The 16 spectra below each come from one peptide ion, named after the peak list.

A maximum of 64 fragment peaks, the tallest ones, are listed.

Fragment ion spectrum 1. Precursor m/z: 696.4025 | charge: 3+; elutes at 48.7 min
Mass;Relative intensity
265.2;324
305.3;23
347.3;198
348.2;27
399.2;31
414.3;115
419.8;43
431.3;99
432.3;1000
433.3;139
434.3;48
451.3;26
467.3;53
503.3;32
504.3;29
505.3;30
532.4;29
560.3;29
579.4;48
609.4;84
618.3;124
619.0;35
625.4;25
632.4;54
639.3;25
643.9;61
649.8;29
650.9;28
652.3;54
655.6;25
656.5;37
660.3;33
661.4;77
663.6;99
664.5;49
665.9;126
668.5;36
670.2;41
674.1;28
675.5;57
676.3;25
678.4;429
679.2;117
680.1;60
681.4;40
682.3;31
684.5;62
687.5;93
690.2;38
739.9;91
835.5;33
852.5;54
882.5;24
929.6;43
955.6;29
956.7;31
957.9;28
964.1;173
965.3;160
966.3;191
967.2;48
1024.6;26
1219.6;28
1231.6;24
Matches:
1. (tmtpro)-TK(tmtpro)PQGDQDTGK(tmtpro) - strong, 90%
PTMs: a TMTpro tag on the N-terminus, a TMTpro tag on K2 and a TMTpro tag on K11
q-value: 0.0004
Fragment annotation: {"451.3": "y1", "609.4": "y3", "618.3": "b6^2+", "625.4": "y9^2+", "739.9": "b8^2+", "852.5": "y5", "1024.6": "y7"}

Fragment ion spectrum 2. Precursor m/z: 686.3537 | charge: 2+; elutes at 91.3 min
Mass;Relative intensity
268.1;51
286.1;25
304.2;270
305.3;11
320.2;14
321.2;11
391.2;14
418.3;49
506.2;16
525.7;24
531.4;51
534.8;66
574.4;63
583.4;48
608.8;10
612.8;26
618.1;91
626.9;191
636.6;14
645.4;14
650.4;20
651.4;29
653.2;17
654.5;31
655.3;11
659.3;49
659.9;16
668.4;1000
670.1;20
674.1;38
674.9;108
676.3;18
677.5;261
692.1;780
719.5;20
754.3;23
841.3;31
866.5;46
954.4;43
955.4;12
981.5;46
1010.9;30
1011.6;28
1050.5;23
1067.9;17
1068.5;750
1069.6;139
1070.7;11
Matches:
1. (tmtpro)-ILSTM(ox)DSPST - very strong, 99%
PTMs: a TMTpro tag on the N-terminus and oxidation on M5
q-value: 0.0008
Fragment annotation: {"286.1": "y3-H2O", "304.2": "y3", "391.2": "y4", "418.3": "b1", "531.4": "b2", "677.5": "precursor-H2O^2+", "719.5": "b4", "754.3": "y7", "841.3": "y8", "866.5": "b5", "954.4": "y9", "955.4": "y9 isotope", "981.5": "b6", "1050.5": "b7-H2O", "1068.5": "b7", "1069.6": "b7 isotope"}

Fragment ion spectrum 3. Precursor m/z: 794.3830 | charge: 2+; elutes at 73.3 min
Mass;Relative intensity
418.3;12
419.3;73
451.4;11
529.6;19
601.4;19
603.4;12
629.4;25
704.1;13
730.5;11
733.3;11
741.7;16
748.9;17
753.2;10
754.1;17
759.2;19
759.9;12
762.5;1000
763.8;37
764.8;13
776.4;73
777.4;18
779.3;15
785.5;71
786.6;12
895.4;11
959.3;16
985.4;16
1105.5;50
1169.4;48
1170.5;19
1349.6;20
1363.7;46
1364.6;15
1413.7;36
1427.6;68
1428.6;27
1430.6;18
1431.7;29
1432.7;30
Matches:
1. (tmtpro)-NPIM(ox)SQC(cam)FDR - strong, 90%
PTMs: a TMTpro tag on the N-terminus, oxidation on M4 and carbamidomethylation on C7
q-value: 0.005
Fragment annotation: {"629.4": "b3", "776.4": "b4", "777.4": "b4 isotope", "785.5": "precursor-H2O^2+", "1169.4": "y9", "1170.5": "y9 isotope", "1413.7": "b9"}

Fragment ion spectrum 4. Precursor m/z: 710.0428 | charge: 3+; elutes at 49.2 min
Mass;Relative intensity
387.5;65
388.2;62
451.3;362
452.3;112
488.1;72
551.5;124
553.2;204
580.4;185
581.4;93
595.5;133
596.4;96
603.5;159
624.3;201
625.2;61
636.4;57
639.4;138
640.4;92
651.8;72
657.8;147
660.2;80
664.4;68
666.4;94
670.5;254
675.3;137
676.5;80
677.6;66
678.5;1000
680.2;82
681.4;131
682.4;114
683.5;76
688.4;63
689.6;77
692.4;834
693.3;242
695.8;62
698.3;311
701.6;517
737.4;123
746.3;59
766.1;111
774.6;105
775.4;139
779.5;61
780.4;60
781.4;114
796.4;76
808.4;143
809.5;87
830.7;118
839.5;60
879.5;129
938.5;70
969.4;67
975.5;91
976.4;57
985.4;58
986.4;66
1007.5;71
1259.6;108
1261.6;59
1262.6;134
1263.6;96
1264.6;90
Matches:
1. (tmtpro)-GGQAQSAASGAEQTEK(tmtpro) - strong, 90%
PTMs: a TMTpro tag on the N-terminus and a TMTpro tag on K16
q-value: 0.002
Fragment annotation: {"451.3": "y1", "452.3": "y1 isotope", "551.5": "b10-H2O^2+", "580.4": "y2", "581.4": "y2 isotope", "639.4": "y10-H2O^2+", "660.2": "b12^2+", "664.4": "y3-NH3", "681.4": "y3", "746.3": "b5", "766.1": "b14-H2O^2+", "839.5": "b15^2+", "938.5": "y5", "975.5": "b8", "976.4": "b8 isotope"}

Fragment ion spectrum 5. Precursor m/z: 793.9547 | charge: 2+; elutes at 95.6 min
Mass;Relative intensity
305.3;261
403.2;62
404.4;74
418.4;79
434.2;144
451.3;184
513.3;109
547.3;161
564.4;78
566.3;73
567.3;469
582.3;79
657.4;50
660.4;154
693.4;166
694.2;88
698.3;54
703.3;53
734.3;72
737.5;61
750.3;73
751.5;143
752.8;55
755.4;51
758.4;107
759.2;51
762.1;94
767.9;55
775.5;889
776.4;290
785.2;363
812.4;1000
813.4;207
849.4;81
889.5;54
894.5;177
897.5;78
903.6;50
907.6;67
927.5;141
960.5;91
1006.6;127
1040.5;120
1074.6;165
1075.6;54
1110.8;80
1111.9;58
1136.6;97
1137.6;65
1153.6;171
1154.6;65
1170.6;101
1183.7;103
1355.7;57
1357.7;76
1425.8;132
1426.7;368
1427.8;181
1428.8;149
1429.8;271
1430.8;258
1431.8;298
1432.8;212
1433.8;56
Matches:
1. (tmtpro)-VSSDGSWLK(tmtpro) - strong, 90%
PTMs: a TMTpro tag on the N-terminus and a TMTpro tag on K9
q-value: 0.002
Fragment annotation: {"404.4": "b1", "434.2": "y1-NH3", "451.3": "y1", "547.3": "y2-NH3", "564.4": "y2", "693.4": "b4", "694.2": "b4 isotope", "785.2": "precursor-H2O^2+", "894.5": "y5", "1136.6": "b8", "1137.6": "b8 isotope", "1183.7": "y8"}

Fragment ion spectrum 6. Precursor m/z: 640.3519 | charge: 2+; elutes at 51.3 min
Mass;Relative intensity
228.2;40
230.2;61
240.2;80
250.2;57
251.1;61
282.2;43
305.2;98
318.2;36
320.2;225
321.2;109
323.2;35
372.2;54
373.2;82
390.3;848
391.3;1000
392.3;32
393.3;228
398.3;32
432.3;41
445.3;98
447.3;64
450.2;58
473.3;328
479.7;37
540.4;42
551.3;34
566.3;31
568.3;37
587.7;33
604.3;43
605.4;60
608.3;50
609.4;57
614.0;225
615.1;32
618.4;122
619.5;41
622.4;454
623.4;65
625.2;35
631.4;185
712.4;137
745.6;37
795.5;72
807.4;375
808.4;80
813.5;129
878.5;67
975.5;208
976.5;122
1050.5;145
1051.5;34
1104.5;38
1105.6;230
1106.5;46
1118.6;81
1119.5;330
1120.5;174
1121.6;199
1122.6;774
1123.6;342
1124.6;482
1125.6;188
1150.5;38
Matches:
1. (tmtpro)-PAPAATYER - very strong, 99%
PTMs: a TMTpro tag on the N-terminus
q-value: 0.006
Fragment annotation: {"320.2": "y5^2+", "445.3": "a2", "450.2": "y3-NH3", "473.3": "b2", "551.3": "y4-NH3", "568.3": "y4", "631.4": "precursor-H2O^2+", "712.4": "b5", "795.5": "b6-H2O", "807.4": "y7", "808.4": "y7 isotope", "813.5": "b6", "878.5": "y8", "1105.6": "b8", "1106.5": "b8 isotope"}

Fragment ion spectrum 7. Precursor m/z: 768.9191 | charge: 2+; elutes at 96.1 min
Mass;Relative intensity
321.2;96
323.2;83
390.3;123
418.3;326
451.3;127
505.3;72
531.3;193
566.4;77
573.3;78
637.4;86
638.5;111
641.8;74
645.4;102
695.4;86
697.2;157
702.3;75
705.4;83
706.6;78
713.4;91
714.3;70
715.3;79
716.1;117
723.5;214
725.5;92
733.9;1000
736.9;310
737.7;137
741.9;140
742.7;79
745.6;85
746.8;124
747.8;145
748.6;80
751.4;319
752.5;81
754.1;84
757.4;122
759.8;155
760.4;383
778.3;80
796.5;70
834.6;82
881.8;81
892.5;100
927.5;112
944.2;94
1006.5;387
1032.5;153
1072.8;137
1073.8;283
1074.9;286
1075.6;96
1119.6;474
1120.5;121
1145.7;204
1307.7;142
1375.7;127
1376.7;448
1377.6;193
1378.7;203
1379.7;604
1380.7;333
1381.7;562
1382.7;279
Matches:
1. (tmtpro)-LINNC(cam)LIC(cam)GR - very strong, 99%
PTMs: a TMTpro tag on the N-terminus, carbamidomethylation on C5 and carbamidomethylation on C8
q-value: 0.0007
Fragment annotation: {"390.3": "a1", "418.3": "b1", "505.3": "y4", "531.3": "b2", "645.4": "b3", "759.8": "precursor-H2O^2+", "778.3": "y6", "892.5": "y7", "1006.5": "y8", "1032.5": "b6", "1119.6": "y9", "1120.5": "y9 isotope", "1145.7": "b7"}

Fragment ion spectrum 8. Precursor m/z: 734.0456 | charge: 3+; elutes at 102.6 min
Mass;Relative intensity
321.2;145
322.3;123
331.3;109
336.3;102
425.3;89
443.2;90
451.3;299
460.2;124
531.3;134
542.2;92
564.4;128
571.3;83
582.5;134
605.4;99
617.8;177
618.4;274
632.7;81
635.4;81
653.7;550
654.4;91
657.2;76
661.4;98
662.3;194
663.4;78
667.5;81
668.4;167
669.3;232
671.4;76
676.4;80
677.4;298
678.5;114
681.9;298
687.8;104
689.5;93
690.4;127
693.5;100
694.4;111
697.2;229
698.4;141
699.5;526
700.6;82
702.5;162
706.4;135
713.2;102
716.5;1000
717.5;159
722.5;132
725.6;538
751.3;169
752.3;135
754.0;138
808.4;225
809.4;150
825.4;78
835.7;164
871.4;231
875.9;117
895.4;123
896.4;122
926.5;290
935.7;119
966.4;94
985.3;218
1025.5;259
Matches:
1. (tmtpro)-TGLTPLM(ox)EAASGGYAEVGR - strong, 90%
PTMs: a TMTpro tag on the N-terminus and oxidation on M7
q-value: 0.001
Fragment annotation: {"331.3": "y3", "460.2": "y4", "531.3": "y5", "617.8": "b9^2+", "653.7": "b10^2+", "657.2": "y13^2+", "677.4": "b4", "678.5": "b4 isotope", "694.4": "y6", "697.2": "b11^2+", "716.5": "b12-H2O^2+", "725.6": "b12^2+", "751.3": "y7", "808.4": "y8", "809.4": "y8 isotope", "835.7": "b14^2+", "895.4": "y9", "935.7": "b16^2+", "966.4": "y10", "985.3": "b17^2+"}

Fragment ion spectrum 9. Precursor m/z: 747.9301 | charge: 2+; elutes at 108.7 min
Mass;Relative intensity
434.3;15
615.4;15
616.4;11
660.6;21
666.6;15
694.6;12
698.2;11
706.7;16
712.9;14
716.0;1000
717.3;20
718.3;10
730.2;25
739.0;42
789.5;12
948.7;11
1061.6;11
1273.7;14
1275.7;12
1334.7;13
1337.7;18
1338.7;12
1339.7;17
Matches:
1. (tmtpro)-ELIEM(ox)LAISR - strong, 90%
PTMs: a TMTpro tag on the N-terminus and oxidation on M5
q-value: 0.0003
Fragment annotation: {"660.6": "b3", "739.0": "precursor-H2O^2+"}

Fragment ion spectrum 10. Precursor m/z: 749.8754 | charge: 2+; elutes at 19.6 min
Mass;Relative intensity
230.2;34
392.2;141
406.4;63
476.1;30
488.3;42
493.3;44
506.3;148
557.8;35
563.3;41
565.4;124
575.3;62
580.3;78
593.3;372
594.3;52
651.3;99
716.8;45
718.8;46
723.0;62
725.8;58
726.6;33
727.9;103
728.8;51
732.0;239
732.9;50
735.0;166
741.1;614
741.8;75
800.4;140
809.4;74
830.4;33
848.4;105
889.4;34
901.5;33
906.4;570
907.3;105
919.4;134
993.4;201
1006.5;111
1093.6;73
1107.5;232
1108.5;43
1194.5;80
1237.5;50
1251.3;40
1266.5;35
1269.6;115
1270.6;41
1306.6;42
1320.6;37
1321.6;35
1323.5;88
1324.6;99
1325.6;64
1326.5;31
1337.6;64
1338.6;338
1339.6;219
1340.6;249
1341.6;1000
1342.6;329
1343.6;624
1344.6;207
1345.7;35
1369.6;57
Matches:
1. (tmtpro)-SNSPGTASSGSSR - very strong, 99%
PTMs: a TMTpro tag on the N-terminus
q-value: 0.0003
Fragment annotation: {"392.2": "b1", "476.1": "y5-NH3", "488.3": "b2-H2O", "493.3": "y5", "506.3": "b2", "563.3": "y6-NH3", "565.4": "a3", "575.3": "b3-H2O", "580.3": "y6", "593.3": "b3", "594.3": "b3 isotope", "651.3": "y7", "741.1": "precursor-H2O^2+", "809.4": "y9", "830.4": "b6-H2O", "848.4": "b6", "889.4": "y10-NH3", "901.5": "b7-H2O", "906.4": "y10", "907.3": "y10 isotope", "919.4": "b7", "993.4": "y11", "1006.5": "b8", "1093.6": "b9", "1107.5": "y12", "1108.5": "y12 isotope", "1237.5": "b11", "1306.6": "b12-H2O", "1324.6": "b12", "1325.6": "b12 isotope"}

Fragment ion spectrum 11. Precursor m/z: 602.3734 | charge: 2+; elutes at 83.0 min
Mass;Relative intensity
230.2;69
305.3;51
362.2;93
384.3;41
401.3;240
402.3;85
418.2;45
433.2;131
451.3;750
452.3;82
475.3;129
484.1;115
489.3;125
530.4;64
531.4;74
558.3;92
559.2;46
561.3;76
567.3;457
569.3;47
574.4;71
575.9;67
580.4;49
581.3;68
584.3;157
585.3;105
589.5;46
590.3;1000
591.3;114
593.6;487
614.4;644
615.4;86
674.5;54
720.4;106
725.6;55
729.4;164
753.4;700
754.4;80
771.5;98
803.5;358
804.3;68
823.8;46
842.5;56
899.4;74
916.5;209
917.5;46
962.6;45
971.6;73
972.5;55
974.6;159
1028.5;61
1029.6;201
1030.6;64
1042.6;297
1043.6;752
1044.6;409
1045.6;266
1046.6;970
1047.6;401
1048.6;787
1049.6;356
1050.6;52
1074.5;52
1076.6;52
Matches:
1. (tmtpro)-QQLELIR - very strong, 99%
PTMs: a TMTpro tag on the N-terminus
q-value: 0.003
Fragment annotation: {"384.3": "y3-NH3", "401.3": "y3", "402.3": "y3 isotope", "433.2": "b1", "530.4": "y4", "561.3": "b2", "593.6": "precursor-H2O^2+", "674.5": "b3", "771.5": "y6", "803.5": "b4", "804.3": "b4 isotope", "899.4": "b5-NH3", "916.5": "b5", "917.5": "b5 isotope", "1029.6": "b6", "1030.6": "b6 isotope"}

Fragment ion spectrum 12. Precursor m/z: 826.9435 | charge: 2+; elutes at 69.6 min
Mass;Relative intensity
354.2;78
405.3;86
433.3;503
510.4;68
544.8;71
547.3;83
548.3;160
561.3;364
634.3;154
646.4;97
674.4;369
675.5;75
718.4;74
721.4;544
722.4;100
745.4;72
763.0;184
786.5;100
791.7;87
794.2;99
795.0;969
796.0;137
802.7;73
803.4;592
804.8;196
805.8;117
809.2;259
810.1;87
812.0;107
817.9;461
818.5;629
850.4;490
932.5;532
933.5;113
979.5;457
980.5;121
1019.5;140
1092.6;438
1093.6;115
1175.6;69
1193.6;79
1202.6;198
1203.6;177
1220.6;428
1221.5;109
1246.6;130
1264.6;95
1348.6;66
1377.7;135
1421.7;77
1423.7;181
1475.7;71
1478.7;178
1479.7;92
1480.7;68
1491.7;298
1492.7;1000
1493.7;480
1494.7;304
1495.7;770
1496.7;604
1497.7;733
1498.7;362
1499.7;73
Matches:
1. (tmtpro)-QQLEESSSALTR - very strong, 99%
PTMs: a TMTpro tag on the N-terminus
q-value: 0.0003
Fragment annotation: {"405.3": "a1", "433.3": "b1", "547.3": "y5", "561.3": "b2", "634.3": "y6", "646.4": "a3", "674.4": "b3", "675.5": "b3 isotope", "721.4": "y7", "722.4": "y7 isotope", "786.5": "b4-NH3", "803.4": "b4", "817.9": "precursor-H2O^2+", "850.4": "y8", "932.5": "b5", "933.5": "b5 isotope", "979.5": "y9", "980.5": "y9 isotope", "1019.5": "b6", "1092.6": "y10", "1093.6": "y10 isotope", "1175.6": "b8-H2O", "1193.6": "b8", "1202.6": "y11-H2O", "1203.6": "y11-H2O isotope", "1220.6": "y11", "1221.5": "y11 isotope", "1246.6": "b9-H2O", "1264.6": "b9", "1377.7": "b10", "1478.7": "b11", "1479.7": "b11 isotope"}

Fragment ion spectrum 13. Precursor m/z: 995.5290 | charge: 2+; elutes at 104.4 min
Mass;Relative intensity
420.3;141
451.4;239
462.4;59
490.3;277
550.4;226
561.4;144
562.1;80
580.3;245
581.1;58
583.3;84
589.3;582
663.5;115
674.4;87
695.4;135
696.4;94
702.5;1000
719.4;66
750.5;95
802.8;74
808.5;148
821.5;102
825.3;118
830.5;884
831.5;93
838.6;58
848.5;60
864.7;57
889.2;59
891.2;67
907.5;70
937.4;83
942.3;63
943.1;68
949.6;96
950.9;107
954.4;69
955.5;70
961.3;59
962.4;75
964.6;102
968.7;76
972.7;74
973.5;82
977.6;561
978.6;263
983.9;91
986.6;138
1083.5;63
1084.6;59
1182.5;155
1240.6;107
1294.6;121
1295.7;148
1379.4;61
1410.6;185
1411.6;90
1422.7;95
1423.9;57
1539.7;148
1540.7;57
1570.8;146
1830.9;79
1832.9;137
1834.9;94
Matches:
1. (tmtpro)-DYIEEEVIDEK(tmtpro) - very strong, 99%
PTMs: a TMTpro tag on the N-terminus and a TMTpro tag on K11
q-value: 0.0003
Fragment annotation: {"420.3": "b1", "451.4": "y1", "580.3": "y2", "583.3": "b2", "695.4": "y3", "696.4": "b3", "808.5": "y4", "825.3": "b4", "907.5": "y5", "954.4": "b5", "986.6": "precursor-H2O^2+", "1083.5": "b6", "1182.5": "b7", "1294.6": "y8", "1295.7": "b8", "1410.6": "b9", "1411.6": "b9 isotope", "1539.7": "b10", "1540.7": "b10 isotope", "1570.8": "y10"}

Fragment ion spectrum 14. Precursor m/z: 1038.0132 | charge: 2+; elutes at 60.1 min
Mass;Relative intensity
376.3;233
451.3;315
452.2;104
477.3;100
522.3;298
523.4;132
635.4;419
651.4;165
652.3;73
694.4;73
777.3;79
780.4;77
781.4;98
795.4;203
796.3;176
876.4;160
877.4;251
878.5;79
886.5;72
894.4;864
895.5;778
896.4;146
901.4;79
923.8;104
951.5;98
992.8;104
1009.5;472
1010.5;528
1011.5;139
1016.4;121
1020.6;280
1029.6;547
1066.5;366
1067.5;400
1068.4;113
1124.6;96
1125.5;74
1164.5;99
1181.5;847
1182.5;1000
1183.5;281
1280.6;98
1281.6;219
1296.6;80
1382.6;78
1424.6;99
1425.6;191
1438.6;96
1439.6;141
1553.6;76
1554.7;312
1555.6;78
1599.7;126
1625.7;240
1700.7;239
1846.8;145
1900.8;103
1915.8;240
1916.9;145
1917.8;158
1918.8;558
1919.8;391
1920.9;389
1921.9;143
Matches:
1. (tmtpro)-ATC(cam)GTVGDDNEEAK(tmtpro) - very strong, 99%
PTMs: a TMTpro tag on the N-terminus, carbamidomethylation on C3 and a TMTpro tag on K14
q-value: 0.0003
Fragment annotation: {"376.3": "b1", "451.3": "y1", "452.2": "y1 isotope", "477.3": "b2", "522.3": "y2", "523.4": "y2 isotope", "651.4": "y3", "652.3": "y3 isotope", "694.4": "b4", "777.3": "b5-H2O", "780.4": "y4", "795.4": "b5", "876.4": "b6-H2O or y5-H2O", "877.4": "y5-NH3 or b6-NH3", "894.4": "y5 or b6", "951.5": "b7", "1009.5": "y6", "1066.5": "b8", "1124.6": "y7", "1125.5": "y7 isotope", "1164.5": "y8-NH3", "1181.5": "y8", "1280.6": "y9", "1424.6": "b11", "1438.6": "y11", "1553.6": "b12"}

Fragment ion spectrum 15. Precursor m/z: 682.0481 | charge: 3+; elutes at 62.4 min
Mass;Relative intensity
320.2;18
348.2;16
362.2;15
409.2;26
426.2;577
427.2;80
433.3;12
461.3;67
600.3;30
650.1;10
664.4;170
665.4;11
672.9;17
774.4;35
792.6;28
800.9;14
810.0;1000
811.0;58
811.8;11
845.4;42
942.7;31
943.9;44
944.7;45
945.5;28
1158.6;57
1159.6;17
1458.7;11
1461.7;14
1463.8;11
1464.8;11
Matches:
1. (tmtpro)-GVPGTEPEK(tmtpro)DPGPR - strong, 90%
PTMs: a TMTpro tag on the N-terminus and a TMTpro tag on K9
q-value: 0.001
Fragment annotation: {"362.2": "b1", "409.2": "y4-NH3", "426.2": "y4", "427.2": "y4 isotope", "461.3": "b2", "600.3": "y8^2+", "664.4": "y9^2+", "792.6": "y12^2+", "810.0": "b10^2+", "845.4": "b6"}

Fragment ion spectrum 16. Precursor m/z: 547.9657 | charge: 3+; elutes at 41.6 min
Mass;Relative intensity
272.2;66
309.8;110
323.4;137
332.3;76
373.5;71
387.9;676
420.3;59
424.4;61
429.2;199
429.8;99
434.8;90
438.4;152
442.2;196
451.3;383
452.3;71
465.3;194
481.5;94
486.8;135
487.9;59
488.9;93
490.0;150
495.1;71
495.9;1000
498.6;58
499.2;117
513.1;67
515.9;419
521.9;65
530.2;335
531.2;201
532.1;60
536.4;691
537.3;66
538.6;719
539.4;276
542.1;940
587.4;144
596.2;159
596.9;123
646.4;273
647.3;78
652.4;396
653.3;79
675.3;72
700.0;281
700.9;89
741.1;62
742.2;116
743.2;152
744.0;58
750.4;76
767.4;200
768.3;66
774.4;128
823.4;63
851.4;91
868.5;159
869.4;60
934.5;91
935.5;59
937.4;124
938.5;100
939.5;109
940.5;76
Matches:
1. (tmtpro)-HGFQTDNSK(tmtpro) - very strong, 99%
PTMs: a TMTpro tag on the N-terminus and a TMTpro tag on K9
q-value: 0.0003
Fragment annotation: {"387.9": "b4^2+", "429.2": "b5-H2O^2+", "434.8": "y5^2+", "438.4": "b5^2+", "442.2": "b1", "451.3": "y1", "452.3": "y1 isotope", "486.8": "b6-H2O^2+", "495.9": "b6^2+", "499.2": "b2 or y6^2+", "542.1": "precursor-H2O^3+", "587.4": "b8-H2O^2+", "596.2": "b8^2+", "646.4": "b3", "647.3": "b3 isotope", "652.4": "y3", "653.3": "y3 isotope", "750.4": "y4-NH3", "767.4": "y4", "768.3": "y4 isotope", "774.4": "b4", "868.5": "y5", "869.4": "y5 isotope"}

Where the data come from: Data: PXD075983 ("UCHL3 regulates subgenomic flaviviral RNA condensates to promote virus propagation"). The sample material stems from Homo sapiens. Experimental condition: strain: HEK293; material: streptavidin pulldown of cell lysate; extract: biotinylated proteins (BASU proximity labelling, streptavidin enrichment); mixed conditions: ZIKV sfRNA-BoxB or control RNA motif, Zika virus or mock infection. Digestion of the proteins employed trypsin. Data were collected with CID fragmentation on Q Exactive HF. Fragment tolerance: 0.5 m/z.